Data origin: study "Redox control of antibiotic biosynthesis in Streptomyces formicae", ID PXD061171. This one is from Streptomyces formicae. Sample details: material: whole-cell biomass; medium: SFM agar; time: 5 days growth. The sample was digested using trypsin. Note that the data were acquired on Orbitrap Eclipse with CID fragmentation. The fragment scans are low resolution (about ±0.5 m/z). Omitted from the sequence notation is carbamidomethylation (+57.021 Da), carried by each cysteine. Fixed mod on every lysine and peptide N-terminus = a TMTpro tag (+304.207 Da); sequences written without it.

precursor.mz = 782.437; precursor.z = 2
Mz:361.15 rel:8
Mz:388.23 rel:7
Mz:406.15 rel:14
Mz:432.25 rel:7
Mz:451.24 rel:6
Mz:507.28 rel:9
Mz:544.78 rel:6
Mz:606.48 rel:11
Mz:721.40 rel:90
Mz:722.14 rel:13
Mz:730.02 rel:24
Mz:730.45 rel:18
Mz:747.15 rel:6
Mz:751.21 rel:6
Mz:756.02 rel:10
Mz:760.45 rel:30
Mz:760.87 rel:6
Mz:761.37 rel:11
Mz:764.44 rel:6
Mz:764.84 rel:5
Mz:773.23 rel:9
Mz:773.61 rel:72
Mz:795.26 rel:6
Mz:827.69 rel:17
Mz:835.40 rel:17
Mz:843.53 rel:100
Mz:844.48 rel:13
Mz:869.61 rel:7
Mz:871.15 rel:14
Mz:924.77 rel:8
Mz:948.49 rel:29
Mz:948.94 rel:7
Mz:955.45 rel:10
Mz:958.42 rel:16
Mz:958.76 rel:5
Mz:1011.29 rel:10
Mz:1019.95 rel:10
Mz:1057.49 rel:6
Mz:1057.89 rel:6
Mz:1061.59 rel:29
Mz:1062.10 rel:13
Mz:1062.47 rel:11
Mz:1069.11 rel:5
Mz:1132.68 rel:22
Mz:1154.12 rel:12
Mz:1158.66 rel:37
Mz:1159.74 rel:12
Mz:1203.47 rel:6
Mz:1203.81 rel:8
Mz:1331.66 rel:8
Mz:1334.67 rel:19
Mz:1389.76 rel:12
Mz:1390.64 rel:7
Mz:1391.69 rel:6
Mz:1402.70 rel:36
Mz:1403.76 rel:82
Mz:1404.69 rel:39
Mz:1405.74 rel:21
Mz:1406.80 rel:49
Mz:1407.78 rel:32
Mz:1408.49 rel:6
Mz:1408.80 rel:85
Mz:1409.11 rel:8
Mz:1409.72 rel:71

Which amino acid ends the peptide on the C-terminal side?
R, that is, arginine.

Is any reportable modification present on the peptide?
No, none.

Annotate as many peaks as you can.
361.15 y3
406.15 b1
432.25 y4
507.28 b2
606.48 b3
721.40 b4
773.61 prec-H2O^2
835.40 b5
843.53 y8
844.48 y8 isotope
948.49 b6
958.42 y9
1057.49 y10
1061.59 b7
1132.68 b8
1158.66 y11
1159.74 y11 isotope
1203.81 b9
1389.76 b11
1390.64 b11 isotope

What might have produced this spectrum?
TTVDNLLAAGER
Assignment confidence: 0.99

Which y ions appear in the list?
y3, y4, y8, y9, y10 and y11.

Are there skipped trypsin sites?
Zero missed sites.

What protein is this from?
Putative secreted protein (KY5_0672, A0A291Q1S5), residues 73 to 84.